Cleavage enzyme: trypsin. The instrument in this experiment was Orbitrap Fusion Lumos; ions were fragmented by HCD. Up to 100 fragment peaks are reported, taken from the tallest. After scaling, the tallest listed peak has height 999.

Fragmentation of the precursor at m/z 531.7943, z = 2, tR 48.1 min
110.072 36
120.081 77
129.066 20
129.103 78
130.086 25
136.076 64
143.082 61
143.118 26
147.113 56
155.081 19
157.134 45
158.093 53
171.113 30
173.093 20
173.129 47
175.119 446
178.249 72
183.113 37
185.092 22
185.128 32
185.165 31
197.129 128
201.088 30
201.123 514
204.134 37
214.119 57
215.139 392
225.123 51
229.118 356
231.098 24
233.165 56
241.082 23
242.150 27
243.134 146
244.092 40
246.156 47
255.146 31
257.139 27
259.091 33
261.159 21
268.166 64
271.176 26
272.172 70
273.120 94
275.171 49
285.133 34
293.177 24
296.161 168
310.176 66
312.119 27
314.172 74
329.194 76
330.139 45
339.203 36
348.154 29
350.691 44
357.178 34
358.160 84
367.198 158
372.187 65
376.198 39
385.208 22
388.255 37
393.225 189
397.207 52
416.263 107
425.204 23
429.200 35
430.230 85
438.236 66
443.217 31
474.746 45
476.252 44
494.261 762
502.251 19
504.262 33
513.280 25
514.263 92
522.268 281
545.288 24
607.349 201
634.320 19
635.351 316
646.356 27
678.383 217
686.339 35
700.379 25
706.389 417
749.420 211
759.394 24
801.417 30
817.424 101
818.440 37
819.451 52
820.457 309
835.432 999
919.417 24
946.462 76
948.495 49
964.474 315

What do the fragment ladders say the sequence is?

The neutral mass of the precursor (m/z 531.7943, 2+) is 1061.574 Da.

The y ions, taken from the C-terminus, build up from water plus a proton (19.018):
y1 147.113: +128.095 = K
y2 310.176: +163.063 = Y
y3 397.207: +87.031 = S
y4 494.261: +97.054 = P
y5 607.349: +113.088 = L/I
y6 678.383: +71.034 = A
y7 749.420: +71.037 = A
y8 820.457: +71.037 = A
Delta (MH+ - last y): 242.12 = a gap (could be E + L/I, or K + N, in either order)

b fragments, read from the N-terminus, starting with one proton (1.007):
b2 243.134: +242.127 = a gap (could be E + L/I, or K + N, in either order)
b3 314.172: +71.038 = A
b4 385.208: +71.036 = A

Combined: [242.127 Da]AAALPSYK. These steps give only the mass of each gap. Read L as L or I.

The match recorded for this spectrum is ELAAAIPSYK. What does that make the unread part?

- EL: calculated 242.127, observed 242.127
The whole peptide comes to 1061.576 Da, against 1061.574 measured.

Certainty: 0.99
Matched peaks: 147.113 is y1; 310.176 is y2; 397.207 is y3; 494.261 is y4; 607.349 is y5; 678.383 is y6; 749.420 is y7; 820.457 is y8; 243.134 is b2; 314.172 is b3; 385.208 is b4; 129.103 is y1-H2O; 130.086 is y1-NH3; 476.252 is y4-H2O; 225.123 is b2-H2O; 296.161 is b3-H2O; 367.198 is b4-H2O; 438.236 is b5-H2O; 215.139 is a2; 214.119 is AAA internal; 348.154 is PSY internal; 136.076 is imm(Y)
Likely co-fragmented peptide: VEEALEFAR (2+), giving 175.119 is y1; 229.118 is b2; 246.156 is y2; 358.160 is b3; 393.225 is y3; 429.200 is b4; 522.268 is y4; 635.351 is y5; 706.389 is y6; 835.432 is y7; 964.474 is y8